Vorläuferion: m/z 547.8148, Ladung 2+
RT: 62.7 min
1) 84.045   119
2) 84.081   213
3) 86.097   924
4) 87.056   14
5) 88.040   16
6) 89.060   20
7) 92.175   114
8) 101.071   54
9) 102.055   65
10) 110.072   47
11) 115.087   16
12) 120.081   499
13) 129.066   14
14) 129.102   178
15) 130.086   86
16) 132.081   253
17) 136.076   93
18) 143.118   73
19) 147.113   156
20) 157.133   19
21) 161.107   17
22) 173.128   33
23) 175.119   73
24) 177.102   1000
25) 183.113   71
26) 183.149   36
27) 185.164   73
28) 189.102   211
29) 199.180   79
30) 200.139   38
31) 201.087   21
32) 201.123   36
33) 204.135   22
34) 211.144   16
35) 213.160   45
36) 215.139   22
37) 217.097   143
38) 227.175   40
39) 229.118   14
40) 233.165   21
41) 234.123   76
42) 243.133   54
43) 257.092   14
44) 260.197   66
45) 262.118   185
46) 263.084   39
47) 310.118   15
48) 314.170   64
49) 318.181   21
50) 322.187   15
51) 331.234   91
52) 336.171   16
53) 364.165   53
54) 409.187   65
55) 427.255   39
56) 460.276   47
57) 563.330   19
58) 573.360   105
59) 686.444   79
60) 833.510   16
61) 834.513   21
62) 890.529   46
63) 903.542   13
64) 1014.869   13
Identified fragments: {"84.05": "E-H2O immonium", "84.08": "K-NH3 immonium", "86.10": "L/I immonium", "102.06": "E immonium", "120.08": "F immonium", "129.10": "y1-H2O", "130.09": "y1-NH3", "147.11": "y1", "177.10": "a1", "199.18": "int LL-CO", "201.09": "int EA", "215.14": "int LE-CO", "227.18": "int LL", "234.12": "a2", "243.13": "int LE", "260.20": "y2", "262.12": "b2", "314.17": "int LEA", "318.18": "int GFL", "331.23": "y3", "409.19": "b3", "427.26": "int LLEA", "460.28": "y4", "573.36": "y5", "686.44": "y6", "833.51": "y7", "890.53": "y8"}
Peptide: [Carbamidomethyl]-FGFLLEALK
Estimated confidence: 85%
PTMs: carbamidomethylation on the N-terminus
Intensity explained: 71%
Bond coverage: 8 of 8
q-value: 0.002
Organism: Aliivibrio salmonicida
Precursor neutral mass: 1093.615 Da
Stretches of unproven order: none

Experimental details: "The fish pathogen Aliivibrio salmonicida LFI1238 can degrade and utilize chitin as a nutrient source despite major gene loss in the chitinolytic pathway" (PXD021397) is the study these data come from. Source species: Aliivibrio salmonicida LFI1238. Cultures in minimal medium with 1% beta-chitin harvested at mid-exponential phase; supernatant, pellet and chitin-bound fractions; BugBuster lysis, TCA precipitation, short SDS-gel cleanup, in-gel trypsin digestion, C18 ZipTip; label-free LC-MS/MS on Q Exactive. The sample: strain: LFI1238; medium: minimal medium with 1% beta-chitin as sole carbon source; time: mid-exponential phase. The enzyme used for digestion was trypsin. The instrument in this experiment was Q Exactive; ions were fragmented by HCD.